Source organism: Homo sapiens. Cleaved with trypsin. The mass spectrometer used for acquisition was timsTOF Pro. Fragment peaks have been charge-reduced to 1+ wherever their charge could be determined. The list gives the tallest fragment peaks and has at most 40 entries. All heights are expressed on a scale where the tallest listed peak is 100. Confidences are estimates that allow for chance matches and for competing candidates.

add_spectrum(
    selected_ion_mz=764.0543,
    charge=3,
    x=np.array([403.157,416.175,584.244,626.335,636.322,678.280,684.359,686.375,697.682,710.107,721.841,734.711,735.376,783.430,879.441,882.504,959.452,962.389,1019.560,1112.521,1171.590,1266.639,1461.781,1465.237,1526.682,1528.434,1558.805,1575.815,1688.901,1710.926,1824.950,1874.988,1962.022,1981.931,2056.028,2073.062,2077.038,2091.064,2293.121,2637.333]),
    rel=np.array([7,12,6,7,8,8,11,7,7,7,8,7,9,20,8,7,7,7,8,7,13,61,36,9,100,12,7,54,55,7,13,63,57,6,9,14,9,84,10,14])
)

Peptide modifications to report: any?
Yes. Modification list: carbamidomethylation on C18.

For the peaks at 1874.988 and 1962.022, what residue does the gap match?
The peaks are 87.034 apart, matching serine (S) with residue mass 87.032.

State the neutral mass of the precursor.
Computed: 2289.141 Da. Method: (m/z − 1.00728) × 3.

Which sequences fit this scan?
AQESWLNSNLQHVVVIHC[+57.0215]R (99%)

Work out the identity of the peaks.
684.359 = y5; 783.430 = y6 +V; 882.504 = y7 +V; 1019.560 = y8 +H; 1461.781 = y12; 1575.815 = y13 +N; 1688.901 = y14 +L; 1874.988 = y15 +W; 1962.022 = y16 +S; 2091.064 = y17 +E; 416.175 = b4; 1558.805 = y13-NH3; 2073.062 = y17-H2O; 584.244 = b5-H2O

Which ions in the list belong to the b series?
b4.